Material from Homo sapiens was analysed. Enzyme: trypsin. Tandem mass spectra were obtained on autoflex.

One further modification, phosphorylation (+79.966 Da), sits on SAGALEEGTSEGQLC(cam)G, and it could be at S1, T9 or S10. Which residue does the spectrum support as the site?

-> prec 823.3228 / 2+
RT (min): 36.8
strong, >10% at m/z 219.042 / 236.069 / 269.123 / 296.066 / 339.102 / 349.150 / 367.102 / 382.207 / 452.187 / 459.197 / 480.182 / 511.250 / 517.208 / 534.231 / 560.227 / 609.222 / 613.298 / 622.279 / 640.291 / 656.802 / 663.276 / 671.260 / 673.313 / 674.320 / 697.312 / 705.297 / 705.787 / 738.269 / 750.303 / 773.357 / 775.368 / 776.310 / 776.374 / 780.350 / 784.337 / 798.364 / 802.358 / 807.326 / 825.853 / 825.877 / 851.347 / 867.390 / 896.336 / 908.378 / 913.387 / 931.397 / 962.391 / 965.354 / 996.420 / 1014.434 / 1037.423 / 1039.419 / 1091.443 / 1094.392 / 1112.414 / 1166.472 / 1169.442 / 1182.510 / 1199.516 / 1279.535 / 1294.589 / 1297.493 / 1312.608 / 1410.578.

Modification site S1, peptide S(ph)AGALEEGTSEGQLC(cam)G. With the modification on S1 there is a fit to b3 at 296.066, b4 at 367.102 and y10 at 1037.423; with it on T9 there is not. The ion evidence from b4 at 367.102, y7 at 750.303 and y10 at 1037.423 matches a modified S1 and not a modification on S10.

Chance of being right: 99%
Fragment ions: 640.291 [b7-H3PO4]; 511.250 [b6-H3PO4]; 236.069 [y2]; 349.150 [y3]; 750.303 [y7]; 1037.423 [y10]; 382.207 [b5-H3PO4]; 798.364 [b9-H3PO4]; 367.102 [b4]; 1199.516 [b13-H3PO4]; 534.231 [y5]; 697.312 [b8-H3PO4]; 1312.608 [b14-H3PO4]; 296.066 [b3]; 1297.493 [b13]; 908.378 [y9]; 517.208 [y5-NH3]; 1410.578 [b14]; 738.269 [b7]; 851.347 [y8]; 480.182 [b5]; 269.123 [b4-H3PO4]; 1014.434 [b11-H3PO4]; 1094.392 [b11-H2O]; 965.354 [b10-H2O]; 1279.535 [y12]; 609.222 [b6]; 663.276 [y6]; 452.187 [a5]; 896.336 [b9]; 1166.472 [y11]; 1169.442 [b12]; 1112.414 [b11]